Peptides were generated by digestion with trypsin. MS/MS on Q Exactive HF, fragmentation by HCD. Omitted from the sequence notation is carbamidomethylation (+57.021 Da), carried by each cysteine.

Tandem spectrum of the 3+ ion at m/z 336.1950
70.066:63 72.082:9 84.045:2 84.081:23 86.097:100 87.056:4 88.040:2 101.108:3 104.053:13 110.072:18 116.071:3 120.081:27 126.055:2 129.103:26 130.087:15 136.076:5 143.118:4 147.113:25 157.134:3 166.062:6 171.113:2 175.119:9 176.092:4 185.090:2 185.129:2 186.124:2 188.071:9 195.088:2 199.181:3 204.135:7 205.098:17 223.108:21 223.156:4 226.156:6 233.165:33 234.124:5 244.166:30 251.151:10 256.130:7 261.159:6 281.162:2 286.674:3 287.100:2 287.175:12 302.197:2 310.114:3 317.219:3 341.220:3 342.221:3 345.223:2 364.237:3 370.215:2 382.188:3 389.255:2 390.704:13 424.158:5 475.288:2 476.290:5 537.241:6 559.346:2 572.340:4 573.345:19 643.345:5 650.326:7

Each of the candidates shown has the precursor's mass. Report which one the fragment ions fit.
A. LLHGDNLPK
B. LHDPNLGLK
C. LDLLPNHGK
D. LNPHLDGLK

LLHGDNLPK, labeled A. b and y ion matches: 6 for A, 3 for B, 2 for C and 2 for D.

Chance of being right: 0.99
Peak identities: 86.097 = immonium L/I, 70.066 = immonium P, 244.166 = y2, 129.103 = y1-18, 147.113 = y1, 84.081 = immonium K-17, 110.072 = immonium H, 130.087 = y1-17, 390.704 = y7(2+), 251.151 = LH internal, 650.326 = b6, 226.156 = y2-18, 424.158 = HGDN internal, 643.345 = y6, 223.156 = LH-28 internal, 87.056 = immonium N, 199.181 = a2, 310.114 = HGD internal, 382.188 = y7-17(2+), 364.237 = b3, 101.108 = immonium K, 195.088 = HG internal, 287.100 = GDN internal, 88.040 = immonium D